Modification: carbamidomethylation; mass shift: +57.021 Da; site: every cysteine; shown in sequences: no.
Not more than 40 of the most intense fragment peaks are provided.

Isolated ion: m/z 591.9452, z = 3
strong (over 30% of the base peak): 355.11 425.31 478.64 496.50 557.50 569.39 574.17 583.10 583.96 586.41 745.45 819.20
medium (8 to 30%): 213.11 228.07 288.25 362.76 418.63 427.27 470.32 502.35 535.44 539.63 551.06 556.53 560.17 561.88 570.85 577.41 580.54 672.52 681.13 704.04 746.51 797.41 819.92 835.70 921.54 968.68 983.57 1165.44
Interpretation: HFEASSFDEDIAHLR, probability 0.99
Modified residues: none
Calculated mass: 1772.8118 Da
Matched intensity: 43%
Backbone bonds with an ion: 10 of 14
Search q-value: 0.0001
Fragment ions: y2 at 288.25, y3 at 425.31, y4 at 496.50, y6 2+ at 362.76, y7 2+ at 427.27, y8 at 968.68, y12 2+ at 681.13, y13 2+ at 745.45, y14 2+ at 819.20, b8 at 921.54, b10 at 1165.44, b10 2+ at 583.10, parent-H2O 3+ at 586.41

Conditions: This sample is of Eubacterium limosum origin. The digestion used trypsin. Spectrometer: Orbitrap Fusion. Low-resolution MS/MS; allow 0.5 m/z on fragment masses.